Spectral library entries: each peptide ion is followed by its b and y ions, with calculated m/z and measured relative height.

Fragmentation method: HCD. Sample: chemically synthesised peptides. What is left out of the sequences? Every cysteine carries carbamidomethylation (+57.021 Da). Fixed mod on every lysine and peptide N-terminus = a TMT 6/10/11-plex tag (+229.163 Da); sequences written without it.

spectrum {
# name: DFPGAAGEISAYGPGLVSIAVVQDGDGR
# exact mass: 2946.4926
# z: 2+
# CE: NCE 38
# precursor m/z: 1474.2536
m/z,I,annotation
175.119,90,y1
232.140,1000,y2
345.197,920,b1
347.167,40,y3
404.189,770,y4
492.266,550,b2
519.216,120,y5
589.318,80,b3
646.340,200,b4
717.377,300,b5
746.343,140,y7
770.410,20,y16++
788.414,210,b6
845.435,170,b7
916.448,160,y9
974.478,400,b8
1029.532,40,y10
1087.562,150,b9
1116.564,100,y11
1174.594,100,b10
1215.633,80,y12
1245.631,80,b11
1328.717,20,y13
1408.695,70,b12
1465.716,60,b13
1482.791,60,y15
1539.812,100,y16
}

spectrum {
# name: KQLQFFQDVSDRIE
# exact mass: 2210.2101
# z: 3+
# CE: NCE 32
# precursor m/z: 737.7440
m/z,I,annotation
294.218,100,b1++
358.247,200,b2++
414.789,350,b3++
417.246,400,y3
478.818,750,b4++
552.352,500,b5++
587.428,50,b1
619.305,150,y5
625.887,300,b6++
689.916,200,b7++
718.373,550,y6
747.429,1000,b8++
796.964,150,b9++
833.400,200,y7
840.480,50,b10++
897.993,200,b11++
961.458,150,y8
1108.527,150,y9
1255.595,150,y10
}

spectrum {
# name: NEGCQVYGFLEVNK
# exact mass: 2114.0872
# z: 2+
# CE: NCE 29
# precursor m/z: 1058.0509
m/z,I,annotation
344.213,300,b1
376.276,610,y1
473.256,530,b2
490.319,630,y2
530.277,90,b3
589.387,630,y3
690.308,240,b4
718.430,480,y4
818.366,610,b5
831.514,400,y5
917.435,960,b6
978.582,110,y6
1035.604,990,y7
1080.498,740,b7
1137.520,240,b8
1198.667,1000,y8
1284.588,470,b9
1297.735,260,y9
1397.672,260,b10
1526.715,470,b11
1625.783,290,b12
1642.846,390,y12
1739.826,210,b13
}

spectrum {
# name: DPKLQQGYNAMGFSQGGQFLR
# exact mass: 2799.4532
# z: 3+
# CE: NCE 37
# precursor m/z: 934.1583
m/z,I,annotation
175.119,300,y1
288.203,60,y2
345.197,1000,b1
400.258,70,b3++
435.271,50,y3
456.800,160,b4++
520.829,310,b5++
584.858,300,b6++
613.369,380,b7++
620.352,40,y5
677.373,160,y6
694.901,210,b8++
751.922,590,b9++
787.441,320,b10++
799.508,40,b3
805.432,100,y7
852.961,140,b11++
881.472,140,b12++
892.464,240,y8
955.006,60,b13++
1039.532,110,y9
1040.651,30,b5
1096.553,320,y10
1227.594,160,y11
1228.639,300,y20++
1298.631,100,y12
1412.674,40,y13
}

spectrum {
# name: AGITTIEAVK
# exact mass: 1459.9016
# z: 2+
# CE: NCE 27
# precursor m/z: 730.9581
m/z,I,annotation
301.207,510,b1
358.229,230,b2
376.276,1000,y1
471.313,860,b3
475.344,290,y2
546.381,780,y3
572.361,520,b4
673.408,280,b5
675.424,730,y4
786.492,420,b6
788.508,410,y5
889.556,390,y6
915.535,560,b7
986.572,450,b8
990.603,590,y7
1085.640,530,b9
1103.687,150,y8
}

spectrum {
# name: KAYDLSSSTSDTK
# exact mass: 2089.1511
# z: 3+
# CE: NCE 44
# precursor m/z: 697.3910
m/z,I,annotation
294.218,90,b1++
329.736,90,b2++
376.276,180,y1
411.268,80,b3++
468.781,1000,b4++
477.323,360,y2
525.323,90,b5++
568.839,90,b6++
587.428,70,b1
592.350,70,y3
612.355,30,b7++
655.871,10,b8++
658.465,20,b2
679.382,80,y4
780.430,90,y5
807.425,10,b11++
821.529,10,b3
867.462,30,y6
936.555,90,b4
954.494,20,y7
1041.526,20,y8
1049.640,10,b5
1154.610,10,y9
}

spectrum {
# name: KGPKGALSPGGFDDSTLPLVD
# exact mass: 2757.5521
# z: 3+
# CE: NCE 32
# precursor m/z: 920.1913
m/z,I,annotation
233.113,288,y2
294.218,27,b1++
346.197,55,y3
443.250,1000,y4
549.884,68,b4++
556.334,68,y5
578.394,27,b5++
587.428,137,b1
613.913,96,b6++
644.450,27,b2
670.455,247,b7++
713.971,534,b8++
791.008,68,b10++
819.519,110,b11++
893.053,82,b12++
950.567,288,b13++
1008.080,452,b14++
1051.596,205,b15++
1098.760,27,b4
1102.120,534,b16++
1158.662,493,b17++
1226.819,27,b6
1263.730,27,b19++
1339.903,41,b7
1426.935,82,b8
}

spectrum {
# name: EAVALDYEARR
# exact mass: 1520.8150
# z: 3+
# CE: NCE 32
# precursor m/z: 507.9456
m/z,I,annotation
175.119,160,y1
201.632,180,y3++
266.154,20,y4++
331.220,30,y2
347.685,1000,y5++
359.213,50,b1
402.257,60,y3
405.199,40,y6++
430.250,140,b2
461.741,30,y7++
497.259,40,y8++
529.318,260,b3
531.300,40,y4
546.793,20,y9++
582.312,80,y10++
600.355,330,b4
674.359,90,b10++
694.363,50,y5
713.440,50,b5
809.390,30,y6
828.466,300,b6
991.530,10,b7
993.511,10,y8
1120.572,20,b8
}

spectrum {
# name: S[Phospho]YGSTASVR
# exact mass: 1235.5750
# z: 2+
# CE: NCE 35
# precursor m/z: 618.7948
m/z,I,annotation
175.119,1000,y1
274.187,120,y2
361.219,120,y3
397.169,410,b1
432.257,130,y4
533.304,130,y5
560.232,30,b2
617.253,120,b3
620.336,100,y6
677.358,360,y7
704.285,30,b4
805.333,30,b5
840.421,440,y8
876.370,30,b6
}

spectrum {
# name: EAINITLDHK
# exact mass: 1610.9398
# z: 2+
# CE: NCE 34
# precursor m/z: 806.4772
m/z,I,annotation
359.213,200,b1
376.276,320,y1
430.250,280,b2
513.335,1000,y2
543.334,260,b3
627.374,60,y9++
628.362,120,y3
657.377,270,b4
741.446,70,y4
770.461,190,b5
842.493,140,y5
871.509,130,b6
984.593,60,b7
1069.620,130,y7
1099.620,490,b8
1182.704,60,y8
1253.741,110,y9
}

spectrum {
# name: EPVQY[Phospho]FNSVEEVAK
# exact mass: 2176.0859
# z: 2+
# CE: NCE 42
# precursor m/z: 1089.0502
m/z,I,annotation
359.213,1000,b1
376.276,580,y1
447.313,510,y2
456.266,260,b2
546.381,250,y3
555.334,290,b3
675.424,150,y4
683.393,290,b4
804.466,190,y5
903.535,90,y6
926.422,100,b5
990.567,80,y7
1073.491,30,b6
1104.610,70,y8
1187.534,20,b7
1251.678,60,y9
}

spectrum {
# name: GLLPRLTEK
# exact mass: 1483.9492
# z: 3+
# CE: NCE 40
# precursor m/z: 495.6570
m/z,I,annotation
253.163,10,y2++
287.192,200,b1
303.687,40,y3++
360.229,10,y4++
376.276,550,y1
383.760,470,b5++
400.276,720,b2
438.279,30,y5++
440.303,30,b6++
486.806,180,y6++
490.826,30,b7++
505.318,390,y2
513.360,1000,b3
543.348,80,y7++
555.348,120,b8++
599.890,50,y8++
606.366,390,y3
610.413,10,b4
719.450,240,y4
972.604,30,y6
}